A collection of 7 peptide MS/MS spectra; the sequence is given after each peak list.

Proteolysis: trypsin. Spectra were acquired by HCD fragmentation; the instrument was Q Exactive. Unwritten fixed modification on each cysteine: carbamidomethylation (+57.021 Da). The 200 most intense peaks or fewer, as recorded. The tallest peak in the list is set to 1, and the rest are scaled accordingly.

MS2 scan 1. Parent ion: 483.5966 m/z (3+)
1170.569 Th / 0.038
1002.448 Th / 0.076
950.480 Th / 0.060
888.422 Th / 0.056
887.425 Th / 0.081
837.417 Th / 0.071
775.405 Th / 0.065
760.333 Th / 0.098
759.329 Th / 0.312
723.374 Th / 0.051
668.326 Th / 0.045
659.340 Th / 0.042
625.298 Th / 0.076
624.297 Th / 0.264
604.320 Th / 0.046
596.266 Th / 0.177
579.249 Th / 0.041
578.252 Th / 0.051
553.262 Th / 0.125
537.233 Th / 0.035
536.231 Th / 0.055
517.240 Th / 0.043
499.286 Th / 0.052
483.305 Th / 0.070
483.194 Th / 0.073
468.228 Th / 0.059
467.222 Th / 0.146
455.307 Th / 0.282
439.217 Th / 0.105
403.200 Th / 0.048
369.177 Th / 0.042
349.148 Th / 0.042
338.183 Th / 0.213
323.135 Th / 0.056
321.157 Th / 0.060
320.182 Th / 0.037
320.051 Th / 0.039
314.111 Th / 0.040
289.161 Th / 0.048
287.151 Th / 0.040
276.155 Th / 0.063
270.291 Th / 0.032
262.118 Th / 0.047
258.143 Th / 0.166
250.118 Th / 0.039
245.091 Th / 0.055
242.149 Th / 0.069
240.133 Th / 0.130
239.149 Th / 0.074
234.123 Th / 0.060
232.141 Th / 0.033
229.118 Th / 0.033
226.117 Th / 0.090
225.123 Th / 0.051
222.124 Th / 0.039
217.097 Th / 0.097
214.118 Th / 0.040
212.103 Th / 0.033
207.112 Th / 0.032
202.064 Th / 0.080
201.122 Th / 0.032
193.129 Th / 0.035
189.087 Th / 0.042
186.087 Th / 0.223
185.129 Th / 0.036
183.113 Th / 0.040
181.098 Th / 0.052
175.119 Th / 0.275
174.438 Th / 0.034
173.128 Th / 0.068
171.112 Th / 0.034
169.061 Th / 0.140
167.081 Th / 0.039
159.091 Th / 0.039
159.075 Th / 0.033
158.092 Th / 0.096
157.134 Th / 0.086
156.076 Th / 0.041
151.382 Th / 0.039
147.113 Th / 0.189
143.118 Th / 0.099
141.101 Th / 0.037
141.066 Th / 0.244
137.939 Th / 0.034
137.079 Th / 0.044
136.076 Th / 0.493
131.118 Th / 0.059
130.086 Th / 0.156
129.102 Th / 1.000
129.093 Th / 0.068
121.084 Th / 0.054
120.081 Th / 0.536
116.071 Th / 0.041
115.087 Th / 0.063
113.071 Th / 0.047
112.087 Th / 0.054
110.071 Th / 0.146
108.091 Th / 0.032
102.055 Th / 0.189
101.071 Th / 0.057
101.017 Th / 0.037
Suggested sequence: IQKEINVANYEK
Estimated probability: 99%
Other candidates: n/a
Modifications: none; Error: +0.6 ppm; Intensity explained: 36%
Peak annotations:
147.113,y1
276.155,y2
439.217,y3
553.262,y4
624.297,y5
723.374,y6
837.417,y7
950.480,y8
604.320,y10^2
242.149,b2
499.286,b4
129.102,y1-H2O
130.086,y1-NH3
258.143,y2-H2O
536.231,y4-NH3
659.340,y11-H2O^2
225.123,b2-NH3
349.148,int(ANY)
101.071,immonium Q
102.055,immonium E
136.076,immonium Y
137.079,immonium Y isotope
537.233,y4-NH3 isotope
625.298,y5 isotope

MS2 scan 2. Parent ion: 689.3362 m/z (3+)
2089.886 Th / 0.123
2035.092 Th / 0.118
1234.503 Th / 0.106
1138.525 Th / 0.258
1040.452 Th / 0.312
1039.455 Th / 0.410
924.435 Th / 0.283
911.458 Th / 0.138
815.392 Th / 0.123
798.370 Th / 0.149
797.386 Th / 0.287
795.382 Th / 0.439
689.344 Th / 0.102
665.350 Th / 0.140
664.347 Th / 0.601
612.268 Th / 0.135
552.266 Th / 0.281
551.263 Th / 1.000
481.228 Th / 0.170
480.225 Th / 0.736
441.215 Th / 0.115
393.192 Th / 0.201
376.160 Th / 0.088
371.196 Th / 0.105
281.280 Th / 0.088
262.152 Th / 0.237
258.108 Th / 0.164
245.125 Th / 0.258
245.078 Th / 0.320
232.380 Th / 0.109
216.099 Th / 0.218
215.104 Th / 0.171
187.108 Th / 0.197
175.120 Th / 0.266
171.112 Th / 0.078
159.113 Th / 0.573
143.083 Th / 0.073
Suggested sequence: SVNTGLDAALVDDMLASMSR
Estimated probability: 90%
Other candidates: n/a
Modifications: none; Error: +2.3 ppm; Intensity explained: 66%
Peak annotations:
175.120,y1
262.152,y2
393.192,y3
480.225,y4
551.263,y5
664.347,y6
795.382,y7
187.108,b2
245.125,y2-NH3
441.215,b5-H2O
159.113,a2
143.083,int(AA)
171.112,int(GL)
215.104,int(VD)
216.099,int(NT)
258.108,int(DAA)
371.196,int(LDAA)
481.228,y4 isotope
552.266,y5 isotope
665.350,y6 isotope

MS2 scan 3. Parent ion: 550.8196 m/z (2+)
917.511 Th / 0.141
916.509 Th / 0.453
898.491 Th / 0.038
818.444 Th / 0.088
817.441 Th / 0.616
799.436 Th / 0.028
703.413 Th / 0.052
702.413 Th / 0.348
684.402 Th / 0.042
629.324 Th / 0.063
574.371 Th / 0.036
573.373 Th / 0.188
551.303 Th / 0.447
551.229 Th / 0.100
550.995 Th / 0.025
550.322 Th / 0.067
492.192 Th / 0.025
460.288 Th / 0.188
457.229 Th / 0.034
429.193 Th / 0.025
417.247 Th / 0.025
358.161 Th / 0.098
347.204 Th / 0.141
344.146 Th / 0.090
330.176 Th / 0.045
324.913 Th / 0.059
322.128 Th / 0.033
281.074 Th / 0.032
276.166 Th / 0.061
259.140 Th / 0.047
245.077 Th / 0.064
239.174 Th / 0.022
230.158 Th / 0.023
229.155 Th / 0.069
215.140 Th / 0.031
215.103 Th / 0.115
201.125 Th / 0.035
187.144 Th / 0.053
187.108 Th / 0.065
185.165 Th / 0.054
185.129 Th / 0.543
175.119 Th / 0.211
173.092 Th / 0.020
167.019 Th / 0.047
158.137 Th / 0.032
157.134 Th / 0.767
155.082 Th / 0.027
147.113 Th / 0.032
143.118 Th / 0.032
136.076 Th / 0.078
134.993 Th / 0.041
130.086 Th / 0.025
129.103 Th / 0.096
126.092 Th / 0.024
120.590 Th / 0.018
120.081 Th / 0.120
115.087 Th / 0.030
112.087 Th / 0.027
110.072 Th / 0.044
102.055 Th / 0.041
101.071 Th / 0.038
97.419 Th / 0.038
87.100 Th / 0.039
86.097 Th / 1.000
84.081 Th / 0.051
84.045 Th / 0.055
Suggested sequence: ALVDELLATR
Estimated probability: 99%
Other candidates: n/a
Modifications: none; Error: +0.8 ppm; Intensity explained: 75%
Peak annotations:
175.119,y1
276.166,y2
347.204,y3
460.288,y4
573.373,y5
702.413,y6
817.441,y7
916.509,y8
185.129,b2
259.140,y2-NH3
330.176,y3-NH3
684.402,y6-H2O
799.436,y7-H2O
898.491,y8-H2O
157.134,a2
155.082,int(AT-H2O)
173.092,int(AT)
187.108,int(VD-CO)
215.103,int(VD)
245.077,int(DE)
344.146,int(VDE)
358.161,int(DEL)
457.229,int(LVDE)
84.045,immonium E-H2O
86.097,immonium L/I
102.055,immonium E
112.087,immonium R-NH3
87.100,immonium L/I isotope
158.137,a2 isotope
574.371,y5 isotope
703.413,y6 isotope
818.444,y7 isotope
917.511,y8 isotope

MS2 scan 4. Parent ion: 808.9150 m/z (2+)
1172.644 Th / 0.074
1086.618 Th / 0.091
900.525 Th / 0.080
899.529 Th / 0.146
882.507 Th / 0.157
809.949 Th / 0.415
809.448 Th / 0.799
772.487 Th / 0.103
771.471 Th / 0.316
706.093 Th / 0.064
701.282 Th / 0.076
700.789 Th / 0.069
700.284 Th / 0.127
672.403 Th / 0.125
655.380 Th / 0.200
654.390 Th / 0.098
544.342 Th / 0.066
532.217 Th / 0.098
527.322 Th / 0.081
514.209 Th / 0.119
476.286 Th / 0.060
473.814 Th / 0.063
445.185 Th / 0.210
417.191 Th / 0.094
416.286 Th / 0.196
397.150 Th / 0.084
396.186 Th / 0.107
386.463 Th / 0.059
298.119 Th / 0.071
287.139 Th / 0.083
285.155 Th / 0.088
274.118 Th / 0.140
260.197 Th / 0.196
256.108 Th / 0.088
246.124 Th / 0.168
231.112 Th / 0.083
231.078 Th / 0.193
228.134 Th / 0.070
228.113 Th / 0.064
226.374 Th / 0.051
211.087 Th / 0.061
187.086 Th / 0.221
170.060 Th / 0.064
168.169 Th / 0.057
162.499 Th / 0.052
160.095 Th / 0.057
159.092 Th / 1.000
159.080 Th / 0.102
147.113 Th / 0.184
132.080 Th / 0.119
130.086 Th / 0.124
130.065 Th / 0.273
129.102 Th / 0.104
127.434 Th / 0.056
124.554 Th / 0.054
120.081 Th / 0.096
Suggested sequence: (pyro)-QFWSWQVQQGVLK
Estimated probability: 99%
Other candidates: n/a
Modifications: cyclisation to pyroglutamate on the N-terminus; Error: +0.5 ppm; Intensity explained: 56%
Peak annotations:
147.113,y1
260.197,y2
416.286,y4
544.342,y5
672.403,y6
771.471,y7
899.529,y8
1172.644,y10
445.185,b3
532.217,b4
129.102,y1-H2O
130.086,y1-NH3
527.322,y5-NH3
655.380,y6-NH3
882.507,y8-NH3
514.209,b4-H2O
700.284,b5-H2O
231.112,a2
417.191,a3
228.134,int(QV)
246.124,int(WS-CO)
256.108,int(WS-H2O)
274.118,int(WS)
285.155,int(QGV)
120.081,immonium F
159.092,immonium W
160.095,immonium W isotope
701.282,b5-H2O isotope
900.525,y8 isotope

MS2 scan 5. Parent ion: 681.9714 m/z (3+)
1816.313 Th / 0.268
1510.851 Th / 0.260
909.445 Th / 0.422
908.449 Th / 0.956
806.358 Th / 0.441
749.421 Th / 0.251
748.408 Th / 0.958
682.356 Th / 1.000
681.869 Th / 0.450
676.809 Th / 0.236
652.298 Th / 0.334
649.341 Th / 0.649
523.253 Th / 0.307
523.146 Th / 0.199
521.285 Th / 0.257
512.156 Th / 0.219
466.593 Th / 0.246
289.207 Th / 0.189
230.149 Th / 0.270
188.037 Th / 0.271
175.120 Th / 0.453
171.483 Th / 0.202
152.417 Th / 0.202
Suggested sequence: GM(ox)TKEEYGSHCVQQFAR
Estimated probability: 90%
Other candidates: n/a
Modifications: oxidation on M2; Error: -0.7 ppm; Intensity explained: 50%
Peak annotations:
175.120,y1
521.285,y4
649.341,y5
748.408,y6
908.449,y7
523.253,y8^2
676.809,y11^2
230.149,int(TK)
909.445,y7 isotope

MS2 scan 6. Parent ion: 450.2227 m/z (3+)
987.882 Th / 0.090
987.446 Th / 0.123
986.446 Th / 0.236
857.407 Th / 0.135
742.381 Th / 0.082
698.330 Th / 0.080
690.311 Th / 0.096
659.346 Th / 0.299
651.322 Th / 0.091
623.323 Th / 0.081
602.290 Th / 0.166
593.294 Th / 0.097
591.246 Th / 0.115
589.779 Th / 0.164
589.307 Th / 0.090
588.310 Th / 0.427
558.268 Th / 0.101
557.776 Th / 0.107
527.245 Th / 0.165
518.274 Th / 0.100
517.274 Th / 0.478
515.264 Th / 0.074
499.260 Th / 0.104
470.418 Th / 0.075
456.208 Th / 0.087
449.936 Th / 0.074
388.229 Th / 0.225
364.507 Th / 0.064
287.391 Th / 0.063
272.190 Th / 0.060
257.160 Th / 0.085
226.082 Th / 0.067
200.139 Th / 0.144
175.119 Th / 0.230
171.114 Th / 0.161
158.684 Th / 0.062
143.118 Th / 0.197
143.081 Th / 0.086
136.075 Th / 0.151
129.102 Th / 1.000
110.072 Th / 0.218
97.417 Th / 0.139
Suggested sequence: VAKEDM(ox)AAENVR
Estimated probability: 99%
Other candidates: n/a
Modifications: oxidation on M6; Error: +0.7 ppm; Intensity explained: 43%
Peak annotations:
175.119,y1
388.229,y3
517.274,y4
588.310,y5
659.346,y6
589.779,y10^2
171.114,b2
690.311,b6
257.160,y2-NH3
499.260,y4-H2O
742.381,y7-CH4SO
857.407,y8-CH4SO
557.776,y10-CH4SO^2
143.118,a2
518.274,y4 isotope

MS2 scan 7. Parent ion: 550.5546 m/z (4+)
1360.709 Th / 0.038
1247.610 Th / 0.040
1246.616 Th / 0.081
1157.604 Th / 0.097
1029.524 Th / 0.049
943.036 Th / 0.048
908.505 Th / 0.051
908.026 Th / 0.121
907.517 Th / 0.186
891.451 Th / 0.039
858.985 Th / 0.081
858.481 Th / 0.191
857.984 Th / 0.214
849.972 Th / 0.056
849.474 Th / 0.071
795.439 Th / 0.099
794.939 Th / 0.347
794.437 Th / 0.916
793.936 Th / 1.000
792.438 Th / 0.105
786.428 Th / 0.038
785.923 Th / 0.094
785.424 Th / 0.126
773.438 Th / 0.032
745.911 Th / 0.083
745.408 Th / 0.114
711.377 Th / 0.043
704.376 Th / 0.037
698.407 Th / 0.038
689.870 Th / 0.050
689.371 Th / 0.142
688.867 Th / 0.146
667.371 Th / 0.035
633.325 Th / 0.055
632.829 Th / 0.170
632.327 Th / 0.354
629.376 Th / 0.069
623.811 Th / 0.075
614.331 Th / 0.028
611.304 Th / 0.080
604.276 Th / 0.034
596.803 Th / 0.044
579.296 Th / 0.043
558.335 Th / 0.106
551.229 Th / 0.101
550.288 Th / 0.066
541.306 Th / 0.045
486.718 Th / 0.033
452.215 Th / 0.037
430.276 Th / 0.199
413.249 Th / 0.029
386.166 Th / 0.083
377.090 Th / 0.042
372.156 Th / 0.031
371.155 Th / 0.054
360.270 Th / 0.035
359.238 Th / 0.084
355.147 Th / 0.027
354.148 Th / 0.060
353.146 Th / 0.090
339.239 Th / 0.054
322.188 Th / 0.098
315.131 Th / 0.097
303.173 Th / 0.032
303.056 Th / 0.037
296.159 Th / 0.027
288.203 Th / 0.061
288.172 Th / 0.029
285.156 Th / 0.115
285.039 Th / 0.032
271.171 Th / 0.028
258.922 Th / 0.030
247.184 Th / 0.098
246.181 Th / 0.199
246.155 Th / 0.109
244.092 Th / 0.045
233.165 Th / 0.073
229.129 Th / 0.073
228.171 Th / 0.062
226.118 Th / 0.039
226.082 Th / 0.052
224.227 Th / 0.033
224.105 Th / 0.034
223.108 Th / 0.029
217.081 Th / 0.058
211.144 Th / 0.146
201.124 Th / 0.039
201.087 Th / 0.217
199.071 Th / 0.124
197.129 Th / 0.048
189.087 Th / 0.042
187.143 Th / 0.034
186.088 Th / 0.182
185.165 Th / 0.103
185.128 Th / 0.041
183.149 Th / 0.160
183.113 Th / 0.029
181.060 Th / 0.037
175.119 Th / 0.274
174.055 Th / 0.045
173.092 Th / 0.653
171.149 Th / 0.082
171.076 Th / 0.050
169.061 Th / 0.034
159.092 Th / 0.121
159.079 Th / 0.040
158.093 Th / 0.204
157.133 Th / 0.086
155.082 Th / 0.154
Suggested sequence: AENAVKPLIAERNYAEALAR
Estimated probability: 99%
Other candidates: n/a
Modifications: none; Error: +3.9 ppm; Intensity explained: 70%
Peak annotations:
175.119,y1
246.155,y2
359.238,y3
430.276,y4
596.803,y10^2
632.327,y11^2
688.867,y12^2
745.408,y13^2
793.936,y14^2
857.984,y15^2
907.517,y16^2
943.036,y17^2
201.087,b2
315.131,b3
386.166,b4
785.424,b14^2
158.093,y1-NH3
229.129,y2-NH3
413.249,y4-NH3
541.306,y5-H2O
1246.616,y11-NH3
623.811,y11-NH3^2
849.474,y15-NH3^2
173.092,a2
157.133,int(IA-CO)
183.149,int(PL-CO)
185.128,int(IA)
186.088,int(NA)
211.144,int(PL)
226.082,int(EN-H2O)
228.171,int(VK)
244.092,int(EN)
285.156,int(NAV)
339.239,int(KPL)
632.829,y11^2 isotope
633.325,y11^2 2nd isotope
689.371,y12^2 isotope
689.870,y12^2 2nd isotope
745.911,y13^2 isotope
785.923,b14^2 isotope
786.428,b14^2 2nd isotope
794.437,y14^2 isotope
794.939,y14^2 2nd isotope
795.439,y14^2 3rd isotope
849.972,y15-NH3^2 isotope
858.481,y15^2 isotope
858.985,y15^2 2nd isotope
908.026,y16^2 isotope
1247.610,y11-NH3 isotope